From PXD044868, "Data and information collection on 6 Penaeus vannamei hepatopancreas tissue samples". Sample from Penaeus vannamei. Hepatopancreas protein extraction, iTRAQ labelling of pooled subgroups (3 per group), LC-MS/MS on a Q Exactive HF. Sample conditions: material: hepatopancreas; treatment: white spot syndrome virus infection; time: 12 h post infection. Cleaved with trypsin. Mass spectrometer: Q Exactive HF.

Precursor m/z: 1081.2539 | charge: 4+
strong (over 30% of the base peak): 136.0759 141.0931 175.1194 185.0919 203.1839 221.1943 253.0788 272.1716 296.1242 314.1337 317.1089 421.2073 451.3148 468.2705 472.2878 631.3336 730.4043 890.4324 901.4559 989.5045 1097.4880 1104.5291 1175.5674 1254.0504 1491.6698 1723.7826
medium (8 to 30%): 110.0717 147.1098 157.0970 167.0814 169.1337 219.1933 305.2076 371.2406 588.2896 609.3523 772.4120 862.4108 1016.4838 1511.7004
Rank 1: [iTRAQ8plex]-YYVC[Carbamidomethyl]VDASGDGVLLPSEPVNC[Carbamidomethyl]PDGQYFNEYHTVPR
Conf.: strong, 90%
Modified residues: an iTRAQ 8-plex tag on the N-terminus, carbamidomethylation on C4 and carbamidomethylation on C21; Formula: C185[13C]7H281N48[15N]O61S2; Monoisotopic mass: 4321.0039 Da; Intensity explained: 65%; From protein: Chitin-binding type-2 domain-containing protein (C7M84_008580, A0A3R7PPG5); Species: Penaeus vannamei; Measured neutral mass: 4320.986 Da; Residues the ladder does not order: S8-G11, V12-N28
Assignments:
mz,ion
110.0717,H immonium
136.0759,Y immonium
157.0970,internal-GV
167.0814,internal-PS-H2O
175.1194,y1
185.0919,internal-PS
272.1716,y2
296.1242,internal-PSE-H2O
314.1337,internal-PSE
317.1089,internal-SGDG
371.2406,y3
468.2705,b1
472.2878,y4
609.3523,y5
631.3336,b2
730.4043,b3
772.4120,y6
890.4324,b4
901.4559,y7
989.5045,b5
1104.5291,b6
1175.5674,b7
1491.6698,b11